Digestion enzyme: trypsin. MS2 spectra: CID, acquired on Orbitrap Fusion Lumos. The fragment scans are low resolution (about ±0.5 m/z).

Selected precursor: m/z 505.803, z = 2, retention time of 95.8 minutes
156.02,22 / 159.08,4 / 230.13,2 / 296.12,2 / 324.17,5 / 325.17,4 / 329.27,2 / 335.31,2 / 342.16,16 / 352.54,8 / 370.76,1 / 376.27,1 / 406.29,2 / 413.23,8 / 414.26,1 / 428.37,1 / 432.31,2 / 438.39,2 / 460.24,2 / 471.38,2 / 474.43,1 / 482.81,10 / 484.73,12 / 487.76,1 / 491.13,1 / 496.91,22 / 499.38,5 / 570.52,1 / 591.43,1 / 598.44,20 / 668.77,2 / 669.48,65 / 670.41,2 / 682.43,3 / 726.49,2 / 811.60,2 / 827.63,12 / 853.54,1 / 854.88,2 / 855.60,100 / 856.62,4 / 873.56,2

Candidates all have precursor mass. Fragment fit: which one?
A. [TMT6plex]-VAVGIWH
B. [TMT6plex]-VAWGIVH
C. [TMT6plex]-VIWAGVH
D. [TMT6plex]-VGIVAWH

Choice D, [TMT6plex]-VGIVAWH.

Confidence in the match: very high, 99%
Fragment assignments: 156.02 -> y1, 342.16 -> y2, 413.23 -> y3, 682.43 -> y6, 329.27 -> b1, 499.38 -> b3, 598.44 -> b4, 669.48 -> b5, 855.60 -> b6, 324.17 -> y2-H2O, 827.63 -> a6, 496.91 -> parent-H2O++, 159.08 -> W immonium, 414.26 -> y3 M+1, 670.41 -> b5 M+1, 856.62 -> b6 M+1